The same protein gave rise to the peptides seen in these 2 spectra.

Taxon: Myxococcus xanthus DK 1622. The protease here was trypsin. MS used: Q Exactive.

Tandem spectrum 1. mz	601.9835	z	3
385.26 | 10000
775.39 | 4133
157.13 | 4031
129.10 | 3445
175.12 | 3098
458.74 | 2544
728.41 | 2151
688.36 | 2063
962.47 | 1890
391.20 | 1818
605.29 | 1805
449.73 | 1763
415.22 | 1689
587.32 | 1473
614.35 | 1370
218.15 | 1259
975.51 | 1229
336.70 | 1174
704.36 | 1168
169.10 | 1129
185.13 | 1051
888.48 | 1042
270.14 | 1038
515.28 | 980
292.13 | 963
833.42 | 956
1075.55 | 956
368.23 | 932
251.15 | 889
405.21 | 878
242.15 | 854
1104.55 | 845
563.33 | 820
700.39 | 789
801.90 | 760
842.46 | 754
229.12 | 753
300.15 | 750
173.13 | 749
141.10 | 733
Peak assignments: 157.13 (a2), 175.12 (y1), 185.13 (b2), 242.15 (int(LQ)), 251.15 (int(HL)), 368.23 (y3-17), 385.26 (y3), 415.22 (b7^2), 449.73 (b8-18^2), 458.74 (b8^2), 515.28 (b9^2), 563.33 (b5), 587.32 (y5), 688.36 (y6), 700.39 (b6), 775.39 (y7), 801.90 (y14-17^2), 888.48 (y8), 975.51 (y9), 1104.55 (y10)
Peptide: ALQHLHESLSTSDPLR
Est. probability: 99%

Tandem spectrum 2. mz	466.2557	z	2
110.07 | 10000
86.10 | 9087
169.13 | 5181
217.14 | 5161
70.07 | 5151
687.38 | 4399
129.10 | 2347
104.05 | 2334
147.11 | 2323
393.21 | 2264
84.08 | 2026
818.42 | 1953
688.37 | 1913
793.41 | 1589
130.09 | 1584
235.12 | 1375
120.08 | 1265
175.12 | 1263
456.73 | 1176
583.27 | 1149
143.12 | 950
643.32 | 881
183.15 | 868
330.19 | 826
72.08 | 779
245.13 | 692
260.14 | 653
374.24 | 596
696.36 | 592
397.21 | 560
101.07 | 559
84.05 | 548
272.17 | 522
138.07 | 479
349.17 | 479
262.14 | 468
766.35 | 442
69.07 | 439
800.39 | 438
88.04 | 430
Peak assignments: 84.05 (imm. Q-17), 84.08 (imm. K-17), 86.10 (imm. L/I), 101.07 (imm. Q), 104.05 (imm. M), 129.10 (y1-18), 130.09 (y1-17), 147.11 (y1), 217.14 (a2), 245.13 (b2), 374.24 (y4), 687.38 (y7), 818.42 (y8)
Peptide: IMGQQGGLK
Est. probability: 99%
Further peaks fit a co-eluting peptide: HPLSFSDK, charge 2, m/z 465.74; its peaks: 235.12 (b2), 262.14 (y2), 349.17 (y3), 583.27 (y5), 696.36 (y6), 793.41 (y7)

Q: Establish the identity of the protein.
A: TssC1 N-terminal domain-containing protein (MXAN_0113, Q1DG27).

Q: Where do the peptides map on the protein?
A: ALQHLHESLSTSDPLR (94-109), IMGQQGGLK (398-406).

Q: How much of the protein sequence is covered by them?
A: 4% of the sequence (25 out of 560 residues).